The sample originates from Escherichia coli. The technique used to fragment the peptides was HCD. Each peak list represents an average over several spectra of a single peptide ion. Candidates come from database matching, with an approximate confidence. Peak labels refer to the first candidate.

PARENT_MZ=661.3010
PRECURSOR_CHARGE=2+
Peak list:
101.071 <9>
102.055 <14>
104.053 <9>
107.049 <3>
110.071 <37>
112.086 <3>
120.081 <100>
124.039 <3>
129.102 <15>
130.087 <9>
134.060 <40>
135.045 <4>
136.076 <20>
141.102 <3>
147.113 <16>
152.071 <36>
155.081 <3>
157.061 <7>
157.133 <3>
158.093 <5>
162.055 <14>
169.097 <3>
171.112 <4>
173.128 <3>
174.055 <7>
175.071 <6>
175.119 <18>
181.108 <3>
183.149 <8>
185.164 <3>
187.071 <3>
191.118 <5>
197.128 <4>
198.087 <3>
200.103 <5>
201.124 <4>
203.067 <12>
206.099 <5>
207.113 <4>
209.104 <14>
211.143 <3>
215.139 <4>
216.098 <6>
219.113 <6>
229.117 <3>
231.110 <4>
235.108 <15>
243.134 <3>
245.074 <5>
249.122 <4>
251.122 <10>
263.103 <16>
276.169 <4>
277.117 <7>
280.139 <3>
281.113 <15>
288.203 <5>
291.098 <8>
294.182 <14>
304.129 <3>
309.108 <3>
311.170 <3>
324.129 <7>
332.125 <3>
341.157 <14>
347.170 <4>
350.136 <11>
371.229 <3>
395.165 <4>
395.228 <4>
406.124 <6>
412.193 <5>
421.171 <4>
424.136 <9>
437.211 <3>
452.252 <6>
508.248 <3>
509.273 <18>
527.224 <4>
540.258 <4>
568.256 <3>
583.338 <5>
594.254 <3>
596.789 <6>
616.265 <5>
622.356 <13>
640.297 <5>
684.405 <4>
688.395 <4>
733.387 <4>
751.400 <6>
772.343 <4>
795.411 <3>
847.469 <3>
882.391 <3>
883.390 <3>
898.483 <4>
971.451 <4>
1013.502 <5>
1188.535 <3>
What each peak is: 147.113: y1 +K | 294.182: y2 +F | 395.228: y3 +T | 452.252: y4 +G | 509.273: y5 +G | 622.356: y6 +L | 751.400: y7 +E | 1013.502: y9 +DF | 309.108: b2 +Y[+15.9949]E | 424.136: b3 +D | 129.102: y1-H2O | 130.087: y1-NH3 | 276.169: y2-H2O | 733.387: y7-H2O | 291.098: b2-H2O | 406.124: b3-H2O | 152.071: a1 | 281.113: a2 | 198.087: int GGT-H2O | 216.098: int GGT | 102.055: immonium E | 120.081: immonium F | 136.076: immonium Y
Leading candidate: Y[+15.9949]EDFELGGTFK
Match probability: 0.99
Modified residues: oxidation on Y1
Backbone bonds with an ion: 9 of 10
Protein: Protease 7 (ompT, P09169)
Position in protein: 209-219
Protein's organism: Escherichia coli
Order taken from the database: Y1-E2